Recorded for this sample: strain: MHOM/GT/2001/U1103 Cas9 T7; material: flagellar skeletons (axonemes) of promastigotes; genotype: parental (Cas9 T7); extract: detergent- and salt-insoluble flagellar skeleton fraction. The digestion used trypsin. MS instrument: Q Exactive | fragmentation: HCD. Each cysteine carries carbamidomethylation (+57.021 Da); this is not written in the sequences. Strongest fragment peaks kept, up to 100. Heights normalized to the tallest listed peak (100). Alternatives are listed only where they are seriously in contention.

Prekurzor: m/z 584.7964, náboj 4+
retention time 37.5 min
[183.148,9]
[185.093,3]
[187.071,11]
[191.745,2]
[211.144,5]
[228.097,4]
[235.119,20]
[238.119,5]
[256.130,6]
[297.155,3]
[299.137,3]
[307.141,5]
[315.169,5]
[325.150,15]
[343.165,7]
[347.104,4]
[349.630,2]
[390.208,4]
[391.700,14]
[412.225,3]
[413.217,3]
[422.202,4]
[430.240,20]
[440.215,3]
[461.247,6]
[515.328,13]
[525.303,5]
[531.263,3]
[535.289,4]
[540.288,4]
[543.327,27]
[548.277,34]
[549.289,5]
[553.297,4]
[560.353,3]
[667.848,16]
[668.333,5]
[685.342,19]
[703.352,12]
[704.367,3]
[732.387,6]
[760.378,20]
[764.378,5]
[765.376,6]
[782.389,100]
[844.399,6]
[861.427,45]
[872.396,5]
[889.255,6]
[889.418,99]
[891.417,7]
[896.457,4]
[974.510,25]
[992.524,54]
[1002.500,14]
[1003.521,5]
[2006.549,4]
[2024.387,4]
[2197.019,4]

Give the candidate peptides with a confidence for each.
1. RTATICGELPGTSPLPHSAGASR	90%

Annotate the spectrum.
y4 390.208, y5 +A 461.247, y6 +S 548.277, y7 +H 685.342, y8 +P 782.389, y8 2+ 391.700, y10 +PL 992.524, y11 2+ +S 540.288, y13 3+ +GT 413.217, y14 2+ +P 667.848, b4 430.240, b5 +I 543.327, b6 +C 703.352, b7 +G 760.378, b8 +E 889.418, b9 +L 1002.500, y8-H2O 764.378, y8-NH3 765.376, y10-H2O 974.510, b4-H2O 412.225, b8-NH3 872.396, a5 515.328, a7 732.387, a8 861.427, int(LP-CO) 183.148, int(SP) 185.093, int(GE) 187.071, int(LP) 211.144, int(PH) 235.119, int(PGT-H2O) 238.119, int(PGT) 256.130, int(CGE) 347.104, int(PGTSP) 440.215, int(PGTSPL) 553.297

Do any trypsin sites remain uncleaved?
The sequence shows 1: after R1.

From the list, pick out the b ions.
b4, b5, b6, b7, b8 and b9.

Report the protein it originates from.
Soluble NSF attachment protein, SNAP family protein (LMXM_02_0310, E9AJJ4), residues 427 to 449.

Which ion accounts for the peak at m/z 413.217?
Peak m/z 413.217 -> y13 3+: the last 13 residues (GTSPLPHSAGASR), charge 3+.